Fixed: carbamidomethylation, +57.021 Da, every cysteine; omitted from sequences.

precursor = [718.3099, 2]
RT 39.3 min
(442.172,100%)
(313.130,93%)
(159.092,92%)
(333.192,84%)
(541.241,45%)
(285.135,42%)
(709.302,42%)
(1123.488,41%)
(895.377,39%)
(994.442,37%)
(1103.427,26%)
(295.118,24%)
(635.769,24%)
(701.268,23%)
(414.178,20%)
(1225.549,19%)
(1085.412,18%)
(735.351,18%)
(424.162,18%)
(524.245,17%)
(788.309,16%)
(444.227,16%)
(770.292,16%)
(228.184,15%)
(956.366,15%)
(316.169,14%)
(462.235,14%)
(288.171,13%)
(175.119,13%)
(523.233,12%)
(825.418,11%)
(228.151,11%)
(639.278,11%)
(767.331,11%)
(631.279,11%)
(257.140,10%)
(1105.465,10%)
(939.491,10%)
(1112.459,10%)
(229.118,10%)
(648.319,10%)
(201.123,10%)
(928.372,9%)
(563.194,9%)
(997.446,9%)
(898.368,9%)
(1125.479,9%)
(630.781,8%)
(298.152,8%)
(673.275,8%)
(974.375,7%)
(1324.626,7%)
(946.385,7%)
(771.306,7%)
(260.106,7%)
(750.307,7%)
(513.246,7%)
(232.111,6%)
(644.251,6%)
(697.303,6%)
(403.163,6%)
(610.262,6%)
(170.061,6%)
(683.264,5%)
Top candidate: [+27.9949]-FHEVCSWEWK - very likely
PTMs: formylation on the N-terminus
Calculated mass: 1434.6027 Da
Intensity explained: 79%
Bonds covered: 8 of 9
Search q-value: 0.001
Organism: Equus caballus
Precursor neutral mass: 1434.605 Da
Ions assigned: 159.092 -> immonium W; 201.123 -> int(EV-CO); 229.118 -> int(EV); 232.111 -> int(VC-CO); 260.106 -> int(VC); 285.135 -> a2+; 295.118 -> b2-H2O+; 313.130 -> b2+; 316.169 -> y2-NH3+; 333.192 -> y2+; 403.163 -> int(SWE); 414.178 -> a3+; 424.162 -> b3-H2O+; 442.172 -> b3+; 444.227 -> y3-H2O+; 462.235 -> y3+; 513.246 -> a4+; 523.233 -> b4-H2O+; 541.241 -> b4+; 563.194 -> int(CSWE); 630.781 -> y9++; 631.279 -> y9++ isotope; 648.319 -> y4+; 673.275 -> a5+; 683.264 -> b5-H2O+; 701.268 -> b5+; 709.302 -> prec-H2O++; 735.351 -> y5+; 770.292 -> b6-H2O+; 788.309 -> b6+; 895.377 -> y6+; 946.385 -> a7+; 956.366 -> b7-H2O+; 974.375 -> b7+; 994.442 -> y7+; 1085.412 -> b8-H2O+; 1103.427 -> b8+; 1105.465 -> y8-H2O+; 1123.488 -> y8+

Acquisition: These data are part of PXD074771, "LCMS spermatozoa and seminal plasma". Sample origin: Equus caballus. Ejaculates separated into seminal plasma and sperm pellet; proteins digested and analysed by Vanquish nanoLC with Orbitrap Exploris 240 in DDA mode; Sequest HT search against horse UniProt proteome, 1% FDR. Sample details: material: spermatozoa (semen pellet). Proteolysis: trypsin. The experiment used HCD for fragmentation.